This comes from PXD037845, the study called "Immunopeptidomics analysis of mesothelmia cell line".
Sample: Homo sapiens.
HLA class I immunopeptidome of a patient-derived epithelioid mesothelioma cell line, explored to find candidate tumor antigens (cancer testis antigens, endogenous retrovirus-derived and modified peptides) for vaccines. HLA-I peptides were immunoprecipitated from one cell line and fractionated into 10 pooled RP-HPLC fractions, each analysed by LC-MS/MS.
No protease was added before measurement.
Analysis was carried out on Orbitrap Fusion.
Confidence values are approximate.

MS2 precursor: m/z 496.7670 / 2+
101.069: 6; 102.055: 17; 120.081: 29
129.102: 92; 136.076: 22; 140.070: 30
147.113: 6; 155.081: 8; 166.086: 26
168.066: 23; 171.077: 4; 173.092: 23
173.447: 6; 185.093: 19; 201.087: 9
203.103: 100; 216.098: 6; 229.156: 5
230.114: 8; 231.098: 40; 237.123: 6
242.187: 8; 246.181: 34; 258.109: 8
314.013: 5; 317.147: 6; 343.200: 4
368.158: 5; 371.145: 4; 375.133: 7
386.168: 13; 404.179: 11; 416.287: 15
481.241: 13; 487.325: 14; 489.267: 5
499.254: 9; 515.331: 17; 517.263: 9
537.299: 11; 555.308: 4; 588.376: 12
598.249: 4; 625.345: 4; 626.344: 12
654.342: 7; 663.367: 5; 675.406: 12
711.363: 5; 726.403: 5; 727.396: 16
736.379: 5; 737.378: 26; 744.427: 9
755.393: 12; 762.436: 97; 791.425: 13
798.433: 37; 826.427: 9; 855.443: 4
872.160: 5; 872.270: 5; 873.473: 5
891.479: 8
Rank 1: TESSTAGLKV
Conf.: high
Modified residues: none
Elemental formula: C41H73N11O17
Theoretical neutral mass: 991.5186 Da
Share of listed intensity explained: 38%
Species: Homo sapiens
Measured neutral mass: 991.519 Da
Ions assigned:
246.181	y2
416.287	y4
487.325	y5
588.376	y6
675.406	y7
762.436	y8
891.479	y9
231.098	b2
229.156	y2-NH3
744.427	y8-H2O
873.473	y9-H2O
203.103	a2
230.114	int. TAG
317.147	int. STAG
343.200	int. TAGL
102.055	imm. E